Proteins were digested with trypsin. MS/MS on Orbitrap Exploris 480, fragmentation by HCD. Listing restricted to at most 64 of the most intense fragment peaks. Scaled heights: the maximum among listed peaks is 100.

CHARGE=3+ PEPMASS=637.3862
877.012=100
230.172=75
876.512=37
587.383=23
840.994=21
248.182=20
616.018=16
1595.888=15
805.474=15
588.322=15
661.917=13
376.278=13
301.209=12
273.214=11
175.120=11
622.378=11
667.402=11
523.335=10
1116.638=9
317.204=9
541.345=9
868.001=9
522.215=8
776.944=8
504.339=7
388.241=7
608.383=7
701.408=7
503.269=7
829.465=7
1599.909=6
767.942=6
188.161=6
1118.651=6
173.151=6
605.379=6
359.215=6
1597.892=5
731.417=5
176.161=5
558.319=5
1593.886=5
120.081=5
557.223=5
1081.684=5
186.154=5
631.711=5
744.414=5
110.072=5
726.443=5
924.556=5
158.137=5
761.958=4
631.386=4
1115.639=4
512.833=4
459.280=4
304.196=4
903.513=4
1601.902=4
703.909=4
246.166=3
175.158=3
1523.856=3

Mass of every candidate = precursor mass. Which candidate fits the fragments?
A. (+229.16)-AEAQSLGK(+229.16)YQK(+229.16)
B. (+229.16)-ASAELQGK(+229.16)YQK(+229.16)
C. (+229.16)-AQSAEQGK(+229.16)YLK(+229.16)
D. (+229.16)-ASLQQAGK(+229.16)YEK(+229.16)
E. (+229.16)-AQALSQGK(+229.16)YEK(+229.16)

B
For the b and y ions, the match counts are 12 for A, 20 for B, 4 for C, 6 for D and 4 for E.

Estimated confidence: secure
Fragment annotation: 230.172 -> intact tag, 273.214 -> a_1, 301.209 -> b_1, 376.278 -> y_1, 388.241 -> b_2, 459.280 -> b_3, 504.339 -> y_2, 512.833 -> y_4²⁺, 541.345 -> y_5²⁺, 588.322 -> b_4, 605.379 -> y_6²⁺, 622.378 -> b_8²⁺, 631.386 -> p-H2O³⁺, 631.711 -> p-NH3³⁺, 661.917 -> y_7²⁺, 667.402 -> y_3, 701.408 -> b_5, 703.909 -> b_9²⁺, 726.443 -> y_8²⁺, 761.958 -> y_9²⁺, 767.942 -> b_10²⁺, 805.474 -> y_10²⁺, 829.465 -> b_6, 1081.684 -> y_5